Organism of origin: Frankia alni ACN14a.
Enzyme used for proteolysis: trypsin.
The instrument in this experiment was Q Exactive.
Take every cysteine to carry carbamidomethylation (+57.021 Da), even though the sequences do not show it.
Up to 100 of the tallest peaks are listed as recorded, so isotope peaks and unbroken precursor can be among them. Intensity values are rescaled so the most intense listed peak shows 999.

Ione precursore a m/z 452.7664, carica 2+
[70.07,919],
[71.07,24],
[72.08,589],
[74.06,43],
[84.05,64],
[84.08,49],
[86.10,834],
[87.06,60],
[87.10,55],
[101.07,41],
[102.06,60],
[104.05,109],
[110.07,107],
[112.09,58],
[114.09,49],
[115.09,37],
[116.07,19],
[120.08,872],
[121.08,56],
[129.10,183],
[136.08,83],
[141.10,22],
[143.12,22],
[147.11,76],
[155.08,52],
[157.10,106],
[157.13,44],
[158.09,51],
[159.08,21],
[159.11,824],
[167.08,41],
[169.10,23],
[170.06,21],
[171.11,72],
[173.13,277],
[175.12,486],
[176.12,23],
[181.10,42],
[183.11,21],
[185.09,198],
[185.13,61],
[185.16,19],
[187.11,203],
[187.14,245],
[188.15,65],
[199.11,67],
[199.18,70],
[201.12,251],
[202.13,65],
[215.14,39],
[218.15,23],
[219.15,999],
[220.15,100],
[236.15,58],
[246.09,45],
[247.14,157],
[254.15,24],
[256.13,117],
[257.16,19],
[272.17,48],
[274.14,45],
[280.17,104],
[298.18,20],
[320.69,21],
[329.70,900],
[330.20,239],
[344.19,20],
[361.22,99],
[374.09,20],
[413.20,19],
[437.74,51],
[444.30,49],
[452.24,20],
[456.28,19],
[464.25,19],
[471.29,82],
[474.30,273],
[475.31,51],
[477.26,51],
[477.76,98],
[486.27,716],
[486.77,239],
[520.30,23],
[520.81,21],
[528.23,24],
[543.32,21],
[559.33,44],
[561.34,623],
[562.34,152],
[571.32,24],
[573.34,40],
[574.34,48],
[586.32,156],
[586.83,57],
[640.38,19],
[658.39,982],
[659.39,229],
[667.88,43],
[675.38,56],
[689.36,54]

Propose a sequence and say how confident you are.
FVPSLSVR (prob. 0.99)

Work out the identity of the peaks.
y1 175.12
y3 361.22
y4 474.30
y5 561.34
y6 658.39
y6++ 329.70
b2 247.14
y1-NH3 158.09
y2-NH3 257.16
y5-H2O 543.32
y6-H2O 640.38
y6-H2O++ 320.69
a2 219.15
internal-PS-CO 157.10
internal-SV-CO 159.11
internal-PS-H2O 167.08
internal-SV-H2O 169.10
internal-SL-CO 173.13
internal-SL-H2O 183.11
internal-PS 185.09
internal-SV 187.11
internal-SL 201.12
internal-PSL-H2O 280.17
internal-PSL 298.18
immonium P 70.07
immonium V 72.08
immonium L/I 86.10
immonium R-NH3 112.09
immonium F 120.08
immonium P M+1 71.07
immonium L/I M+1 87.10
immonium F M+1 121.08
y1 M+1 176.12
internal-SL M+1 202.13
a2 M+1 220.15
y6++ M+1 330.20
y4 M+1 475.31
y5 M+1 562.34
y6 M+1 659.39

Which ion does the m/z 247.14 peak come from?
m/z 247.14 is identified as b2, representing the first 2 residues (FV), charge 1+.

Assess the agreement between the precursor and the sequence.
Calculated m/z: 452.7662; error: +0.5 ppm.